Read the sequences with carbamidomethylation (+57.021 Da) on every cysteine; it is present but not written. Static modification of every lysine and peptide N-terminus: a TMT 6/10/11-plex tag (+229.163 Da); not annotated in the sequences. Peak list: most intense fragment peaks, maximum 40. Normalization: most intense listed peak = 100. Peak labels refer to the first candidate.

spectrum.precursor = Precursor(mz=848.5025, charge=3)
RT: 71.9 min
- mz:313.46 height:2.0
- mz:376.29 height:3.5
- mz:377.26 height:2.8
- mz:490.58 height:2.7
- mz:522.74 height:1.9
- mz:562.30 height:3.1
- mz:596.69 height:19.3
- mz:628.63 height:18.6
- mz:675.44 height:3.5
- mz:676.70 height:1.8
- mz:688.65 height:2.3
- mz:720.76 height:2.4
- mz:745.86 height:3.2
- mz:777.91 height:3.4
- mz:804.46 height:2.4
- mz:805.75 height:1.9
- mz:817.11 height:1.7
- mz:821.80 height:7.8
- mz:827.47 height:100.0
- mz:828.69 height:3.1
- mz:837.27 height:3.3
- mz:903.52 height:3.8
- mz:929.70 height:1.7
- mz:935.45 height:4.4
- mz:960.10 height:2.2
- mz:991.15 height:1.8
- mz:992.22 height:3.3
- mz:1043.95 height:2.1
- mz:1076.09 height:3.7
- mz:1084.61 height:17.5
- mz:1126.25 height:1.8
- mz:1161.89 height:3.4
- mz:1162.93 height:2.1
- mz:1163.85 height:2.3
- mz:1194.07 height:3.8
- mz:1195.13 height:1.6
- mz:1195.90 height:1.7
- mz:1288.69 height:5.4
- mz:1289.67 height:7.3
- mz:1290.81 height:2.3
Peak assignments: 376.29 (y1), 562.30 (y3), 628.63 (b7++), 675.44 (y4), 777.91 (b10++), 804.46 (y5), 935.45 (b12++), 1084.61 (b15++ or y15++), 1288.69 (y9)
Peptide matches:
- M[Oxidation]PVIKPDIANWELSVK [0.99]
Formula: C109[13C]12H198N23[15N]3O30S; Calculated monoisotopic mass: 2542.4802 Da; Precursor error: +2.2 ppm; Backbone bonds with an ion: 6 of 15; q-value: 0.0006; Observed mass: 2542.486 Da; Order taken from the database: M1-D7, I8-N10, S14-V15

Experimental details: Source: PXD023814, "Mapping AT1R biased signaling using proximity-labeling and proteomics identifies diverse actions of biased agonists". The analysed material came from Homo sapiens. Experimental condition: material: cells (streptavidin-enriched proximity-labeled proteins); genotype: doxycycline-inducible AT1R-APEX overexpression; extract: biotin-streptavidin enrichment; method: TMT multiplexed labeling, Orbitrap. Enzymatic digestion was performed using trypsin. Spectra were acquired by CID fragmentation. Fragments were measured at unit resolution, so match them within 0.5 m/z.